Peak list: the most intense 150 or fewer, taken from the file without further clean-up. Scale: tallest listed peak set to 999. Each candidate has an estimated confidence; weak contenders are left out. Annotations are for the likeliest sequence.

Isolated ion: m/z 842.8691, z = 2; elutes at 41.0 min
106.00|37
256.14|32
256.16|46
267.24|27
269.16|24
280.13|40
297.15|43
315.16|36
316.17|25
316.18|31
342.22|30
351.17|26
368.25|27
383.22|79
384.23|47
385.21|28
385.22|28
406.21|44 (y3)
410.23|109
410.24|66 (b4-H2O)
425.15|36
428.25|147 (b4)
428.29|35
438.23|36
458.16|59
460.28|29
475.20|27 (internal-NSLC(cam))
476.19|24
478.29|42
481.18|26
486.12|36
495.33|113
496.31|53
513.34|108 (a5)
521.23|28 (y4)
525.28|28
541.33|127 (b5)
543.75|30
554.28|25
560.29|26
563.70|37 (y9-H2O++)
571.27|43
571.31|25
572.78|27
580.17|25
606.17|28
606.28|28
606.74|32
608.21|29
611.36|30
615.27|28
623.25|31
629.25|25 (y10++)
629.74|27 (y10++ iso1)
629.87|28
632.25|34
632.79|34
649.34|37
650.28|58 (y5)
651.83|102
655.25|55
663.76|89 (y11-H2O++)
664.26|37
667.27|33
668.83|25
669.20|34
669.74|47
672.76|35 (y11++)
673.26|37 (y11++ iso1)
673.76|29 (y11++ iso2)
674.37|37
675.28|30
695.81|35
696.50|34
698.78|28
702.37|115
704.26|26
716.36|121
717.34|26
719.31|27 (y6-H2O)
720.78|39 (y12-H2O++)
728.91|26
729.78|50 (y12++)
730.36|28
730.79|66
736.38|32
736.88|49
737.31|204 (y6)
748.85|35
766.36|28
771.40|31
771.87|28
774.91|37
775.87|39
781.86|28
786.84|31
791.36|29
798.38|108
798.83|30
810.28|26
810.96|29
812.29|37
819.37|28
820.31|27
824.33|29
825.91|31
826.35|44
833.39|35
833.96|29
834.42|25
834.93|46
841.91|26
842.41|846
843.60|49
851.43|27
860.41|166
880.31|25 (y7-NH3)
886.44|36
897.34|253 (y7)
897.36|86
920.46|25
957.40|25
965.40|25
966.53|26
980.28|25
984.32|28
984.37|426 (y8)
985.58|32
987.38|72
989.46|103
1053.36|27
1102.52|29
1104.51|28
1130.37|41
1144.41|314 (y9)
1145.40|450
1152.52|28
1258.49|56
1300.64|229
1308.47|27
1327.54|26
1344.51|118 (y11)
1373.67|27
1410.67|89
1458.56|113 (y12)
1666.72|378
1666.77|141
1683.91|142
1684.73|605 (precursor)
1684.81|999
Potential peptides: {"LLNSLC(cam)SC(cam)SEDC(cam)VK": 0.99}
Formula: C66H113N19O26S3
Theoretical neutral mass: 1683.7266 Da
Precursor mass error: -1.8 ppm
Matched intensity: 28%
Bond coverage: 10 of 13
Measured neutral mass: 1683.724 Da
Order not fixed by the main ion series: C12-K14

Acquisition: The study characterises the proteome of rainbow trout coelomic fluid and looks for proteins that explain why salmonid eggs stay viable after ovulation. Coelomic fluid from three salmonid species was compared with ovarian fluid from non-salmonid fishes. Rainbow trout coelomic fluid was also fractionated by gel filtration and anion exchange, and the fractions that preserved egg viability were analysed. Protease for the digest: trypsin. MS/MS acquired on timsTOF Pro.